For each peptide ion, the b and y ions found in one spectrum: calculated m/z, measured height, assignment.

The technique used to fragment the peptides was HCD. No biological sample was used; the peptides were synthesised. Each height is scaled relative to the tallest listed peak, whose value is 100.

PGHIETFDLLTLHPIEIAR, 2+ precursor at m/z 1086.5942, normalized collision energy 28
175.119 6 [y1]; 246.156 4 [y2]; 292.140 37 [b3]; 359.240 6 [y3]; 405.224 33 [b4]; 534.267 35 [b5]; 635.315 21 [b6]; 698.420 100 [y6]; 782.383 21 [b7]; 835.478 95 [y7];
897.410 44 [b8]; 941.028 13 [y16++]; 948.562 20 [y8]; 1009.557 32 [y17++]; 1010.494 36 [b9]; 1038.068 7 [y18++]; 1049.610 70 [y9]; 1123.578 34 [b10]; 1162.694 28 [y10]; 1224.626 17 [b11];
1275.778 43 [y11]; 1337.710 20 [b12]; 1390.805 17 [y12]; 1474.769 37 [b13]; 1537.874 16 [y13]; 1638.921 15 [y14]; 1767.964 6 [y15]

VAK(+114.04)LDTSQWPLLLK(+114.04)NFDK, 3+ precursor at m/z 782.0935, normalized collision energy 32
147.113 18 [y1]; 171.113 7 [b2]; 262.140 8 [y2]; 409.208 5 [y3]; 413.251 22 [b3]; 439.740 5 [y6++]; 479.254 7 [b8++]; 496.282 8 [y7++]; 523.251 21 [y4]; 526.335 8 [b4];
572.293 7 [b9++]; 601.351 31 [y9++]; 620.820 6 [b10++]; 641.362 9 [b5]; 694.390 9 [y10++]; 765.389 39 [y5]; 878.473 42 [y6]; 957.500 30 [b8]; 991.557 48 [y7]; 1104.641 21 [y8];
1143.579 15 [b9]; 1201.694 100 [y9]; 1387.773 12 [y10]

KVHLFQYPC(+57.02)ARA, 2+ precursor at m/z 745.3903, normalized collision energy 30
228.171 5 [b2]; 246.156 2 [y2]; 317.193 2 [y3]; 365.230 24 [b3]; 477.224 2 [y4]; 478.314 22 [b4]; 574.277 42 [y5]; 587.297 2 [b9++]; 625.382 8 [b5]; 631.809 100 [y10++];
681.343 11 [y11++]; 700.866 3 [b11++]; 737.340 33 [y6]; 753.441 6 [b6]; 865.398 35 [y7]; 916.504 7 [b7]; 1012.467 92 [y8]; 1125.551 51 [y9]; 1262.610 10 [y10]; 1361.678 2 [y11]

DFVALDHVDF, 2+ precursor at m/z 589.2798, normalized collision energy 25
166.086 15 [y1]; 263.103 100 [b2]; 281.113 9 [y2]; 362.171 34 [b3]; 433.208 11 [b4]; 458.232 12 [y8++]; 517.241 5 [y4]; 546.292 2 [b5]; 632.267 12 [y5]; 745.352 20 [y6];
798.378 4 [b7]; 816.389 61 [y7]; 897.446 6 [b8]; 915.457 31 [y8]; 1012.473 8 [b9]

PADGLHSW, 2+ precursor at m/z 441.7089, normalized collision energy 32
169.097 51 [b2]; 205.097 96 [y1]; 284.124 31 [b3]; 292.129 90 [y2]; 296.148 73 [b6++]; 339.664 16 [b7++]; 341.146 44 [b4]; 429.188 84 [y3]; 454.230 44 [b5]; 591.289 25 [b6];
599.294 49 [y5]; 678.321 22 [b7]; 714.321 51 [y6]; 785.358 100 [y7]

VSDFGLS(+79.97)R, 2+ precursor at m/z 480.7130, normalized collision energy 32
175.119 40 [y1]; 187.108 100 [b2]; 302.135 56 [b3]; 330.149 8 [y5++]; 342.117 7 [y2]; 512.223 35 [y4]; 659.291 53 [y5]; 774.318 48 [y6]; 861.350 82 [y7]

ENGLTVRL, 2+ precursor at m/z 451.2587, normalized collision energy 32
132.102 2 [y1]; 244.093 3 [b2]; 288.203 14 [y2]; 301.114 3 [b3]; 387.271 24 [y3]; 488.319 100 [y4]; 601.403 11 [y5]; 658.425 38 [y6]; 772.468 5 [y7]

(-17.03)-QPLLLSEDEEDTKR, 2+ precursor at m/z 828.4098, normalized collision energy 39
175.119 67 [y1]; 209.092 17 [b2]; 303.214 13 [y2]; 322.176 15 [b3]; 404.262 72 [y3]; 435.260 21 [b4]; 519.289 21 [y4]; 648.331 17 [y5]; 777.374 42 [y6]; 892.401 29 [y7];
1021.443 19 [y8]; 1108.475 100 [y9]; 1221.559 39 [y10]; 1334.643 4 [y11]

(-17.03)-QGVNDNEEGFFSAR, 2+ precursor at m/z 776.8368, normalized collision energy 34
169.061 3 [b2]; 175.119 34 [y1]; 246.156 26 [y2]; 268.129 16 [b3]; 333.188 65 [y3]; 382.172 20 [b4]; 480.257 69 [y4]; 497.199 32 [b5]; 611.242 6 [b6]; 627.325 22 [y5];
684.346 100 [y6]; 740.285 23 [b7]; 813.389 70 [y7]; 942.432 36 [y8]; 1056.474 36 [y9]; 1171.501 25 [y10]; 1285.544 2 [y11]